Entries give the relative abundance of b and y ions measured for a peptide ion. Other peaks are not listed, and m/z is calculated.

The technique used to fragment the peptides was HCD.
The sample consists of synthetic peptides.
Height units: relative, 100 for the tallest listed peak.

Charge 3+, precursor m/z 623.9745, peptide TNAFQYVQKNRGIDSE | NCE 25
148.060 9 y1
216.098 38 b2
235.092 6 y2
287.135 13 b3
350.119 2 y3
434.203 2 b4
459.736 2 y8(2+)
520.225 1 y5
523.765 2 y9(2+)
562.262 1 b5
573.299 5 y10(2+)
654.831 18 y11(2+)
675.849 2 b11(2+)
704.360 1 b12(2+)
718.860 36 y12(2+)
725.325 1 b6
760.902 2 b13(2+)
790.369 3 y7
792.394 50 y13(2+)
818.416 6 b14(2+)
824.394 1 b7
827.913 100 y14(2+)
861.932 3 b15(2+)
884.934 15 y15(2+)
918.464 2 y8
1046.522 2 y9
1145.591 1 y10
1308.654 1 y11

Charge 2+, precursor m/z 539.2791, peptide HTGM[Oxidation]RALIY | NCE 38
182.081 100 y1
239.114 85 b2
295.165 19 y2
300.140 3 b5(2+)
335.658 21 b6(2+)
392.200 37 b7(2+)
408.249 3 y3
635.388 15 y5
783.393 17 b7
839.444 27 y7
940.492 36 y8

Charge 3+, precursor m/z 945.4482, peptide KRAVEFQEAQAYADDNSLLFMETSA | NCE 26
177.087 52 y2
278.135 31 y3
407.177 18 y4
530.283 16 b9(2+)
594.312 26 b10(2+)
629.831 24 b11(2+)
711.362 22 b12(2+)
746.881 25 b13(2+)
962.445 40 b17(2+)
1018.987 41 b18(2+)
1075.529 100 b19(2+)
1149.063 62 b20(2+)
1214.584 27 b21(2+)